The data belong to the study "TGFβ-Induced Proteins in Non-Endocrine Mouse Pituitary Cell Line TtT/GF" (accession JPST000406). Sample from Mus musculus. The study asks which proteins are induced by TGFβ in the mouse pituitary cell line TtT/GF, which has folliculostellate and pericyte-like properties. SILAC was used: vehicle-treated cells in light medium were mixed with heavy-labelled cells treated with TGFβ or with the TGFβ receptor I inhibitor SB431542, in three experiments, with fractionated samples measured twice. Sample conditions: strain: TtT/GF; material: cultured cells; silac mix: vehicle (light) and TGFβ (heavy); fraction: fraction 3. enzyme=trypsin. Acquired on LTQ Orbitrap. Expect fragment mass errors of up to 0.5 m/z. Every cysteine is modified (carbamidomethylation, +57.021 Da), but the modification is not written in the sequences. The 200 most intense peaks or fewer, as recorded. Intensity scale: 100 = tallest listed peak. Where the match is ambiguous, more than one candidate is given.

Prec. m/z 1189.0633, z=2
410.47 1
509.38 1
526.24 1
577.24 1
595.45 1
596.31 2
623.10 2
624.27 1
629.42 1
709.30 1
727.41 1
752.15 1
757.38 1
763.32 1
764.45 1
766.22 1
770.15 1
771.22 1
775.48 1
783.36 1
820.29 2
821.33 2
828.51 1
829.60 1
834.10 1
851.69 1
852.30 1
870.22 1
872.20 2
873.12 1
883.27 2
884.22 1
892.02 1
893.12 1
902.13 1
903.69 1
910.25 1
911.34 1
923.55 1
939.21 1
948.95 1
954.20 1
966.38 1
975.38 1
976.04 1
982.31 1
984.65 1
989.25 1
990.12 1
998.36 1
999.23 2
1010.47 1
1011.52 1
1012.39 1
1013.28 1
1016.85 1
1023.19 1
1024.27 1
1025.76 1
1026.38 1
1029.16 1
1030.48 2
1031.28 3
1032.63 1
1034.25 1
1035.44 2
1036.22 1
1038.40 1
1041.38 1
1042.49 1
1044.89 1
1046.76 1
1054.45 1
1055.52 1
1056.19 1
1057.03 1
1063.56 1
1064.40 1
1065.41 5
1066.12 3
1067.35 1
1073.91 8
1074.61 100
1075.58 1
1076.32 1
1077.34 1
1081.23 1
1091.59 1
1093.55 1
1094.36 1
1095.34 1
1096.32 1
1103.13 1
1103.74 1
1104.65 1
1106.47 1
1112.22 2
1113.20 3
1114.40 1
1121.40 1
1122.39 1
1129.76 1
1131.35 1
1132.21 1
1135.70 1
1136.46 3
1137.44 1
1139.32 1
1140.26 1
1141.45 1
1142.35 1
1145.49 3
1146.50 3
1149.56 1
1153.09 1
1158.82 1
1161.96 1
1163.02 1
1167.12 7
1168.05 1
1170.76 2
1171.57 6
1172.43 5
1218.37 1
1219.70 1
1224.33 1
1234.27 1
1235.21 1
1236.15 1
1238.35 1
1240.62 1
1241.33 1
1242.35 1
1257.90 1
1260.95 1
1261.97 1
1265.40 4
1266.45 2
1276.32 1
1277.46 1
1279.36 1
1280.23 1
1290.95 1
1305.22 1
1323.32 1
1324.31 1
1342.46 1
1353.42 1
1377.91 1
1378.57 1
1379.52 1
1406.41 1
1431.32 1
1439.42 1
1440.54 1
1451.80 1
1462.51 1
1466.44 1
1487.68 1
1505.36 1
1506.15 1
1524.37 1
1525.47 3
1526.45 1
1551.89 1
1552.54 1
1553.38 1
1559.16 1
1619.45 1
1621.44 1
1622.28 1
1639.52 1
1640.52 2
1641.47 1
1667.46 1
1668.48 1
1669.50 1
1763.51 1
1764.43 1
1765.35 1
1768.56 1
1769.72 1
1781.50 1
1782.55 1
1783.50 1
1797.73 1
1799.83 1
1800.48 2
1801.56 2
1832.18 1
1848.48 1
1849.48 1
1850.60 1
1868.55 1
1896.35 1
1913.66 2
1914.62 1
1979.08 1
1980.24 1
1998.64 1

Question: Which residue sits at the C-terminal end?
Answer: Lysine (K).

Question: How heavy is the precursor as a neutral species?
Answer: Neutral mass: 2376.112 Da; formula: (m/z − 1.00728) × 2.

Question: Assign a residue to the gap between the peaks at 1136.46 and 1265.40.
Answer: With a residue mass of 129.04, glutamate (E) matches the gap of 128.94.

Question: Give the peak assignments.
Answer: 872.20 (y7) | 1136.46 (y9) | 1265.40 (y10) | 1525.47 (y12) | 1800.48 (y14) | 1913.66 (y15) | 1074.61 (y17^2) | 1065.41 (y17-H2O^2) | 873.12 (y7 M+1) | 1137.44 (y9 M+1) | 1266.45 (y10 M+1) | 1526.45 (y12 M+1) | 1801.56 (y14 M+1) | 1914.62 (y15 M+1)

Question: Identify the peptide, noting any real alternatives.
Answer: NDPHLCDFIETYYLSEQVK(+6)
Conf.: 0.99
Other candidates: none found